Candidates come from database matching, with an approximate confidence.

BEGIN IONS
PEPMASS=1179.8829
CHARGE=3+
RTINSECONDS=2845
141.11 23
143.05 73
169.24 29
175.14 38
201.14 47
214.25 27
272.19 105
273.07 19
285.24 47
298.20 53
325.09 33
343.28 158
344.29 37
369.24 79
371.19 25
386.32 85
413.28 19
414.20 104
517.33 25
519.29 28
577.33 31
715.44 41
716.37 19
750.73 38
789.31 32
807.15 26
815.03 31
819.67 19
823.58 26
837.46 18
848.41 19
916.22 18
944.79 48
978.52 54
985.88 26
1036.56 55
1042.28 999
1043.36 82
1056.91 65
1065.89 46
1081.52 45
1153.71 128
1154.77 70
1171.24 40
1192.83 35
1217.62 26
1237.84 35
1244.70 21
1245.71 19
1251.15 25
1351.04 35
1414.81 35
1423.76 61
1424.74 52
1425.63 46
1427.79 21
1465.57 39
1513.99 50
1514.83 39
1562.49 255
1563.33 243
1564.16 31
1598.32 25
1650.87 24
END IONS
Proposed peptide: AAEAAPPTQEAQ(+0.98)GETEPTEQAPDALEQAADTSRR
Match probability: 0.50
Next best: AAEAAPPTQEAQGETEPTEQAPDALEQAADTSRR isolated at M+1, 0.20; AAEAAPPTQEAQGETEPTEQ(+0.98)APDALEQAADTSRR, 0.15
Neutral mass: 3536.627 Da
Identified fragments (top candidate): 175.14 [y1], 519.29 [y4], 517.33 [y9++], 1217.62 [y11], 715.44 [y13++], 815.03 [y15++], 978.52 [y18++], 1251.15 [y23++], 1351.04 [y25++], 1465.57 [y27++], 1562.49 [y29++], 1042.28 [y29+++], 1598.32 [y30++], 143.05 [b2], 272.19 [b3], 343.28 [b4], 414.20 [b5], 837.46 [b9], 325.09 [b4-H2O], 386.32 [a5]

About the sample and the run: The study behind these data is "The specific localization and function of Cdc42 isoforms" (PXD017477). Organism: Homo sapiens. Experimental condition: strain: HEK; material: cell lysate; extract: GFP-Trap immunoprecipitation, on-bead trypsin/LysC digest; time: 2 days after transfection. The proteins underwent trypsin digestion. How were the spectra acquired? On Orbitrap Fusion, using HCD. The fragment scans are low resolution (about ±0.5 m/z).